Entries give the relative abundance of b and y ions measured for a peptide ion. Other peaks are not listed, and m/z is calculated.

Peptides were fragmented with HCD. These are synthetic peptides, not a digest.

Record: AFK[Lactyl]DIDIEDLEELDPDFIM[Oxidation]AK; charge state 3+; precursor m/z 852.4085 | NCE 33
837.42 <10000> <y7>
762.37 <4351> <b6>
365.19 <3572> <y3>
952.44 <3386> <y8>
534.26 <3335> <b4>
1119.52 <2974> <b9>
875.45 <2800> <b7>
647.34 <2484> <b5>
419.23 <2433> <b3>
625.34 <1909> <y5>
1065.53 <1713> <y9>
740.36 <1432> <y6>
478.27 <1410> <y4>
147.11 <1099> <y1>
218.15 <1067> <y2>
419.21 <1055> <y7(2+)>
1194.57 <1041> <y10>
1004.49 <937> <b8>
560.26 <854> <b9(2+)>
1323.61 <548> <y11>
219.11 <478> <b2>
1232.60 <275> <b10>

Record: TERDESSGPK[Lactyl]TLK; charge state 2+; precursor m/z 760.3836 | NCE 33
147.11 <10000> <y1>
1260.57 <8428> <b11>
630.79 <7373> <b11(2+)>
361.24 <7349> <y3>
1159.52 <7114> <b10>
1373.65 <6763> <b12>
260.20 <6436> <y2>
862.35 <5273> <b8>
580.26 <3330> <b10(2+)>
645.34 <3196> <y11(2+)>
715.43 <3123> <y6>
631.27 <3113> <b5>
502.23 <2769> <b4>
802.47 <2766> <y7>

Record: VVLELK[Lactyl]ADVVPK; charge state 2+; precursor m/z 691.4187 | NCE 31
244.17 <10000> <y2>
199.14 <8047> <b2>
147.11 <4375> <y1>
828.48 <3970> <y7>
1070.61 <3230> <y9>
628.37 <3169> <y6>
1183.69 <2827> <y10>
471.29 <2820> <y8(2+)>
941.57 <2817> <y8>
343.23 <2048> <y3>
441.27 <1790> <b4>
940.53 <1501> <b8>
557.33 <1198> <y5>
442.30 <1117> <y4>
312.23 <897> <b3>
554.35 <669> <b5>
754.47 <604> <b6>
641.88 <96> <y11(2+)>
1039.60 <66> <b9>